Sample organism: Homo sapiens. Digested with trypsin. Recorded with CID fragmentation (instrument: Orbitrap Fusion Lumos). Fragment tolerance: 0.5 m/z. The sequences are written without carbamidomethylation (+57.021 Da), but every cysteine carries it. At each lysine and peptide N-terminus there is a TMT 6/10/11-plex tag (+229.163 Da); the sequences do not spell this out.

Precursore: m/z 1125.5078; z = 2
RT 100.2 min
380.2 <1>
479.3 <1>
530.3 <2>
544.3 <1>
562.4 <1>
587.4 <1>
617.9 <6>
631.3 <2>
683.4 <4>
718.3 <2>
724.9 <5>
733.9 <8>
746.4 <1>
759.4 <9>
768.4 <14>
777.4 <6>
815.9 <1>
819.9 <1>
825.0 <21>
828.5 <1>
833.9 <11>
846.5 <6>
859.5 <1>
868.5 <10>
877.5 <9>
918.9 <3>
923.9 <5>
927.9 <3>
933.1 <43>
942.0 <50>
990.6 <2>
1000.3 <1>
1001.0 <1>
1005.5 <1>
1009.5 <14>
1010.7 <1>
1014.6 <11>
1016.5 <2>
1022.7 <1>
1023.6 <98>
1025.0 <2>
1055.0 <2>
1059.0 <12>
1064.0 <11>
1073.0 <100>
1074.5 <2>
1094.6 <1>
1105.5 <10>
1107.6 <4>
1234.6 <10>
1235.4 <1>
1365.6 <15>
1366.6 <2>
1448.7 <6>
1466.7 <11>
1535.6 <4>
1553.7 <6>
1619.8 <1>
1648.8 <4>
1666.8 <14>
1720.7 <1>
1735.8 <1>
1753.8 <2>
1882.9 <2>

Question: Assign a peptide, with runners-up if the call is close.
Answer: YHTSQSGDEMTSLSEYVS - 99%

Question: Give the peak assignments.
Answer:
- b_2, 530.3
- b_9++, 617.9
- b_3, 631.3
- b_10++, 683.4
- b_11-H2O++, 724.9
- b_11++, 733.9
- b_12-H2O++, 768.4
- b_12++, 777.4
- b_13-H2O++, 825.0
- b_5-H2O, 828.5
- b_13++, 833.9
- b_5, 846.5
- y_8-NH3 or b_14-H2O++, 868.5
- b_14++, 877.5
- b_15-H2O++, 933.1
- b_15++, 942.0
- b_16-H2O++, 1014.6
- b_16++, 1023.6
- b_17-H2O++, 1064.0
- b_17++, 1073.0
- b_8, 1105.5
- b_9, 1234.6
- b_9 M+1, 1235.4
- b_10, 1365.6
- b_10 M+1, 1366.6
- b_11-H2O, 1448.7
- b_11, 1466.7
- b_12-H2O, 1535.6
- b_12, 1553.7
- b_13-H2O, 1648.8
- b_13, 1666.8
- b_14-H2O, 1735.8
- b_14, 1753.8
- b_15, 1882.9

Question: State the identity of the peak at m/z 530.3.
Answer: m/z 530.3: b_2, the first 2 residues (YH), charge 1+.